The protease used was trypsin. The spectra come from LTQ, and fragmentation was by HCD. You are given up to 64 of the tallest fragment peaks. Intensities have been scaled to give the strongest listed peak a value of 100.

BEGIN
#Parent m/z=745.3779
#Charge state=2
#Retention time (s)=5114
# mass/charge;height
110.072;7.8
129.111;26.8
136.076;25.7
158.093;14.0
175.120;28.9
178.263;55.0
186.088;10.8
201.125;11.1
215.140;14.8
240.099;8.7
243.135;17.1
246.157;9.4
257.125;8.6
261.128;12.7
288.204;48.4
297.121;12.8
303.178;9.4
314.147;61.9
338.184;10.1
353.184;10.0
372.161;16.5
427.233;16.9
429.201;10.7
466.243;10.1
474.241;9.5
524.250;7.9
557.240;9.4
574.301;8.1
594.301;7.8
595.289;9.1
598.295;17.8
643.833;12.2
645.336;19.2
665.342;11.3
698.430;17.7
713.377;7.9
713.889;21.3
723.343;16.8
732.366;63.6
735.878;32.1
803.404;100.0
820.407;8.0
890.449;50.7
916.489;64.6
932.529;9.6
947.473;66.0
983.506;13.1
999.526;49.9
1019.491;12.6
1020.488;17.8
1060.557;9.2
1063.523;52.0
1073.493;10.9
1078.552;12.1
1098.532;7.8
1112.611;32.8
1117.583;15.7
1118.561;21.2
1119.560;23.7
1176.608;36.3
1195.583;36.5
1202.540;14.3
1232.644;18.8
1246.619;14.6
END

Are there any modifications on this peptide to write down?
Yes (oxidation on M5).

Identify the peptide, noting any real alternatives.
1. NAQLM[+15.9949]IASANGDLR (almost certain)

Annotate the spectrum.
175.120 y(1), 288.204 y(2), 574.301 y(5), 645.336 y(6), 732.366 y(7), 803.404 y(8), 916.489 y(9), 1063.523 y(10), 1176.608 y(11), 186.088 b(2), 314.147 b(3), 427.233 b(4), 999.526 y(10)-64, 1112.611 y(11)-64, 643.833 y(12)-18^2, 297.121 b(3)-17, 557.240 b(5)-17, 158.093 a(2), 713.377 prec-64^2, 261.128 internal LM[+15.9949]
Likely co-fragmented peptide: IEEGLGPQAQYAGR (2+, m/z 744.88): 243.135 b(2), 303.178 y(3), 429.201 b(4), 466.243 y(4), 594.301 y(5), 665.342 y(6), 890.449 y(8), 947.473 y(9), 1060.557 y(10), 1117.583 y(11), 1246.619 y(12)